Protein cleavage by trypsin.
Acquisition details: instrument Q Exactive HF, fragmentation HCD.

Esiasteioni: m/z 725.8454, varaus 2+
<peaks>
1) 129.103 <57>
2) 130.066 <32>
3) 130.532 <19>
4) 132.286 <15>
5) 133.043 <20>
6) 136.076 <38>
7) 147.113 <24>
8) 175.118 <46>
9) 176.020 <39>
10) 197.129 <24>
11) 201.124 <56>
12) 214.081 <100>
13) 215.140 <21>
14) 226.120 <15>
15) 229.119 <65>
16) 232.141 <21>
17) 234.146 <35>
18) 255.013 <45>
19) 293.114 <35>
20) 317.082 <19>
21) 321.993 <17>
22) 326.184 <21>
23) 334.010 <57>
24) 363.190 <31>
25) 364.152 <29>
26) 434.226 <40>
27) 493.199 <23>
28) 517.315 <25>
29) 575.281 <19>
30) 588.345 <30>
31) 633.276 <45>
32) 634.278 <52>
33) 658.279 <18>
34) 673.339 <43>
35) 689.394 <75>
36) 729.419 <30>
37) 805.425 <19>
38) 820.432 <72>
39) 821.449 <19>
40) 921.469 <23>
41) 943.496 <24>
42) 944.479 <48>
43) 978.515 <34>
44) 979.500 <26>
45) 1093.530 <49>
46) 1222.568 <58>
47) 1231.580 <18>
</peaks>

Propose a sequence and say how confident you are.
VEEDGTMTATAIGR
Probability: 0.99
Not ruled out: n/a

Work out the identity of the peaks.
175.12 is y1, 201.12 is a2, 229.12 is b2, 232.14 is y2, 517.32 is y5, 588.35 is y6, 689.39 is y7, 820.43 is y8, 921.47 is y9, 978.52 is y10, 1093.53 is y11, 1222.57 is y12

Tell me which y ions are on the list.
y1, y2, y5, y6, y7, y8, y9, y10, y11 and y12.

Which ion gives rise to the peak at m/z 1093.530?
The ion observed at m/z 1093.530 is y11. It represents the last 11 residues (DGTMTATAIGR), charge 1+.

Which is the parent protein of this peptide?
Plasma retinol-binding protein II (rbp4, Q9PT95), residues 62 to 75.

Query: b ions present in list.
b2.